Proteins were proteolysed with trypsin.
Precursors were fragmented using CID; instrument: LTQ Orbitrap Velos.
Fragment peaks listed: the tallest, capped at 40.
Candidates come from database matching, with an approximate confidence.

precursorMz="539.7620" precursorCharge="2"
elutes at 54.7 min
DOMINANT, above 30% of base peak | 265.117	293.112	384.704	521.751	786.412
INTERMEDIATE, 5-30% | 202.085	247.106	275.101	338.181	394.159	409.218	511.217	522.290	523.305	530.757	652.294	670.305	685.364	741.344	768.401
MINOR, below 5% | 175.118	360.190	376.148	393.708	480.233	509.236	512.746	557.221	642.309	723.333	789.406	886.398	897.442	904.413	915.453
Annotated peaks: 175.118 y1, 265.117 a2, 275.101 b2-18, 293.112 b2, 338.181 y2, 376.148 b3-18, 384.704 y6-18^2, 393.708 y6^2, 394.159 b3, 409.218 y3, 530.757 parent-18^2, 557.221 b4, 642.309 a5, 652.294 b5-18, 670.305 b5, 685.364 y5, 723.333 b6-18, 741.344 b6, 768.401 y6-18, 786.412 y6, 886.398 b7-18, 897.442 y7-18, 904.413 b7, 915.453 y7
Top candidate: YETYLAYR - 99%
Modifications: none | Formula: C51H71N11O15 | Precursor error: -3.4 ppm | Backbone bonds with an ion: 7 of 7 | Stretches of unproven order: none